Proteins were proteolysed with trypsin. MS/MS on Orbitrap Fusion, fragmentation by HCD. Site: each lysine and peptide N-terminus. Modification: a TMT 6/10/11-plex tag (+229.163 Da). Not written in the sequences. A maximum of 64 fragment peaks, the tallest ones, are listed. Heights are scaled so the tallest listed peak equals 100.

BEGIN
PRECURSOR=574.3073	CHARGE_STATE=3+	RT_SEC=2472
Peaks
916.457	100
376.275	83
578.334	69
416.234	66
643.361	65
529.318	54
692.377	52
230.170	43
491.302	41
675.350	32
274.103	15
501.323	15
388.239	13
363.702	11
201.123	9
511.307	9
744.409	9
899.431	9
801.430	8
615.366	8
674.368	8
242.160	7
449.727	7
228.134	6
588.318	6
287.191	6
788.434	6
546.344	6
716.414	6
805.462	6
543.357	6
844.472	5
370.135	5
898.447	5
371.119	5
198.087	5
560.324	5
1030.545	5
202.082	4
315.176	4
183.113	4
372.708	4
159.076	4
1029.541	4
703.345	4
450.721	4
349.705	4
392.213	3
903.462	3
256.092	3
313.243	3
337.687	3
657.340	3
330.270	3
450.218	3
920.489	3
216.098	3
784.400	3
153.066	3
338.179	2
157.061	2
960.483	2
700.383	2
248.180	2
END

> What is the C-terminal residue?
Lysine (K).

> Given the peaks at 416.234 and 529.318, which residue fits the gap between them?
The difference is 113.084, which corresponds to leucine or isoleucine (L/I), residue mass 113.084.

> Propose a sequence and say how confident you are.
{"GEINTGDLNSDK": "99%"}

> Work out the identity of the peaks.
b7 (916.46) | y1 (376.28) | y3 (578.33) | b2 (416.23) | b4 (643.36) | b3 (529.32) | y4 (692.38) | intact tag (230.17) | y2 (491.30) | y4-NH3 (675.35) | internal-TGD (274.10) | a3 (501.32) | a2 (388.24) | b3-H2O (511.31) | b5 (744.41) | b7-NH3 (899.43) | b6 (801.43) | a4 (615.37) | y4-H2O (674.37) | internal-IN (228.13) | b1 (287.19) | y5-NH3 (788.43) | a5 (716.41) | y5 (805.46) | b7-H2O (898.45) | internal-NT-H2O (198.09) | y3-H2O (560.32) | b8 M+1 (1030.55) | internal-NS (202.08) | internal-TG (159.08) | b8 (1029.54) | y6-NH3 (903.46) | internal-TGD-H2O (256.09) | y4-H2O^2 (337.69) | y6 (920.49) | internal-NT (216.10) | b6-NH3 (784.40) | y4-NH3^2 (338.18) | y7-NH3 (960.48)

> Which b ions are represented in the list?
b1, b2, b3, b4, b5, b6, b7 and b8.

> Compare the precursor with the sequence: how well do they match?
theoretical_mz=574.3088; error=-2.6 ppm.

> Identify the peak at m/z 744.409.
That's b5 at m/z 744.409, in other words the first 5 residues (GEINT), charge 1+.